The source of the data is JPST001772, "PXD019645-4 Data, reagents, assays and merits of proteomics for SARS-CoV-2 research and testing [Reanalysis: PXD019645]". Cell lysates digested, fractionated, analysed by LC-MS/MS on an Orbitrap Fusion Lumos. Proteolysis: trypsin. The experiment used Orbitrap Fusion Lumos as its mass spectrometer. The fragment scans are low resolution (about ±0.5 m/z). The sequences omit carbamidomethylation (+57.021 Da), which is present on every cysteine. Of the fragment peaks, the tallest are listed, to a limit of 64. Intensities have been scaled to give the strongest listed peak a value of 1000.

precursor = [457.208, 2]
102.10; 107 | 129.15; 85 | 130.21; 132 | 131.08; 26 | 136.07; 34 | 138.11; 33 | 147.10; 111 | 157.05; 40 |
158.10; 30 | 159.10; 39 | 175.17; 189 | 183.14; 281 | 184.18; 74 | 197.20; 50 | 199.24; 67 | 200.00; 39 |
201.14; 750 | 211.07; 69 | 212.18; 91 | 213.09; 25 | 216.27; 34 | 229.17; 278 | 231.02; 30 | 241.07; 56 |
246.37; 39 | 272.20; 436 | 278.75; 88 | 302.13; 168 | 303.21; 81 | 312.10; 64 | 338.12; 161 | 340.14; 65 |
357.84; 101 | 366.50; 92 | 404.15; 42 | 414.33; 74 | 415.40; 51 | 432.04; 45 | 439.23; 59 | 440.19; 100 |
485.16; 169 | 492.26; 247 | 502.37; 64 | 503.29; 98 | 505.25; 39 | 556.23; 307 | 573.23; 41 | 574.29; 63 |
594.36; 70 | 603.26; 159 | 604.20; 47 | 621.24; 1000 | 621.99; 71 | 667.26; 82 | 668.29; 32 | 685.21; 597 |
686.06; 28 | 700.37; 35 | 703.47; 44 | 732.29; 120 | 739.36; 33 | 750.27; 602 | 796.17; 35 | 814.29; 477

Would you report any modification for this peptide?
Yes; oxidation on M5.

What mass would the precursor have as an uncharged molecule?
Neutral mass: 912.401 Da; formula: (m/z − 1.00728) × 2.

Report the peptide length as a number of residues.
Peptide length = 7 residues.

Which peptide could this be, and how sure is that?
VEEAM[+15.9949]YR (confident)

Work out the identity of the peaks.
175.17 -> y1, 338.12 -> y2, 485.16 -> y3, 556.23 -> y4, 278.75 -> y4(2+), 685.21 -> y5, 814.29 -> y6, 229.17 -> b2, 739.36 -> b6, 157.05 -> y1-H2O, 667.26 -> y5-H2O, 211.07 -> b2-H2O, 340.14 -> b3-H2O, 201.14 -> a2, 136.07 -> imm. Y, 686.06 -> y5 M+1

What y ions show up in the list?
y1, y2, y3, y4, y5 and y6.